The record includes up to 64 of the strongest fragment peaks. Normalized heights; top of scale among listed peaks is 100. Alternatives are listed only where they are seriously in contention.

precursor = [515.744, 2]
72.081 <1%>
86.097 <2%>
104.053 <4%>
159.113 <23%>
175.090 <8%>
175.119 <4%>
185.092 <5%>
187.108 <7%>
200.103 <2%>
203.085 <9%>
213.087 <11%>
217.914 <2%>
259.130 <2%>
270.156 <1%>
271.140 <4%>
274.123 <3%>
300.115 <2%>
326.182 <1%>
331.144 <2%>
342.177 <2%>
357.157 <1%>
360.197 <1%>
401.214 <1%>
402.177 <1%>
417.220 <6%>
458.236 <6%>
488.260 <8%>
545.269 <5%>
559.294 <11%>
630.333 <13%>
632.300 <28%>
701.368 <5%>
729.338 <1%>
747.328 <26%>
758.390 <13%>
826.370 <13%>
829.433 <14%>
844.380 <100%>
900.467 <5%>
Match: SVPDSSGPER
Probability correct: 99%
Mods: none
Formula: C41H67N13O18
Theoretical neutral mass: 1029.4727 Da
Bonds covered: 7 of 9
Protein: Heterogeneous nuclear ribonucleoprotein K (HNRNPK, P61978)
Location: 77-86
Organism: Homo sapiens
Precursor neutral mass: 1029.473 Da
Residues the ladder does not order: S1-V2, P8-E9
Fragment ions: imm V = 72.081; a2+ = 159.113; y1+ = 175.119; PD-CO internal = 185.092; b2+ = 187.108; PD internal = 213.087; y3+ = 401.214; y4+ = 458.236; y5+ = 545.269; y6+ = 632.300; y7+ = 747.328; y8-H2O+ = 826.370; y8+ = 844.380

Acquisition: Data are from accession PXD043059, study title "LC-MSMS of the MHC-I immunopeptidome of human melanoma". The sample is from Homo sapiens. Conditions of this sample: extract: MHC class I immunoprecipitated peptides. There was no protease digestion in this experiment. Instrument: orbitrap.